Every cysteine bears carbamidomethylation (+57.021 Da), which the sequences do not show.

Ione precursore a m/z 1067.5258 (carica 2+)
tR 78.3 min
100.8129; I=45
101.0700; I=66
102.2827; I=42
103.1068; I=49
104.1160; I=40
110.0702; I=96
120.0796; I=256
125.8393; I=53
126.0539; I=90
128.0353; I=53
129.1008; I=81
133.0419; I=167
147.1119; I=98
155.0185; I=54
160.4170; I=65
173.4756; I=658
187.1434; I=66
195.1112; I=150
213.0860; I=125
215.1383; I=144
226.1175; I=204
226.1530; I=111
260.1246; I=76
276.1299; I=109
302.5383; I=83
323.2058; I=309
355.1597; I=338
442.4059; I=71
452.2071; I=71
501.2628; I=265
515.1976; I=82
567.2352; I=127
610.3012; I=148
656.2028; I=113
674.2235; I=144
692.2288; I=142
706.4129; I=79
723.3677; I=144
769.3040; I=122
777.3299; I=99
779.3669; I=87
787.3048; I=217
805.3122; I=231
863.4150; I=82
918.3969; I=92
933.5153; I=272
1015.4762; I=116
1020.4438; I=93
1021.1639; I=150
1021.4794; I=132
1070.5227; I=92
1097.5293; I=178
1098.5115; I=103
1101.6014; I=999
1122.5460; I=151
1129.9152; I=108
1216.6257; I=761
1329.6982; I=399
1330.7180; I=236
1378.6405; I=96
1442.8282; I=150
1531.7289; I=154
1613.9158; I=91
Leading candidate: SDGSDETLIDPAPILSSSTTK
Conf.: 0.90
Alternative assignments: nothing close
PTMs: none | Monoisotopic mass: 2133.0325 Da | Error: +2.1 ppm | Intensity explained: 36% | Bonds covered: 7 of 20 | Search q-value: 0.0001
Fragment matches: 129.1008: y1-H2O+, 147.1119: y1+, 610.3012: y6+, 674.2235: b7-H2O+, 692.2288: b7+, 787.3048: b8-H2O+, 805.3122: b8+, 918.3969: b9+, 933.5153: y9+, 1015.4762: y20-NH3++, 1101.6014: y11+, 1216.6257: y12+, 1329.6982: y13+

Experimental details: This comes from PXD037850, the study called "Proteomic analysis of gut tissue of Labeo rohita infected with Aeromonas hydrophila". The sample comes from Labeo rohita. Sample details: material: intestine tissue; treatment: vehicle (PBS injection); time: 48 hours post infection. For digestion, trypsin was used. The instrument was Orbitrap Fusion, and the fragmentation method was HCD.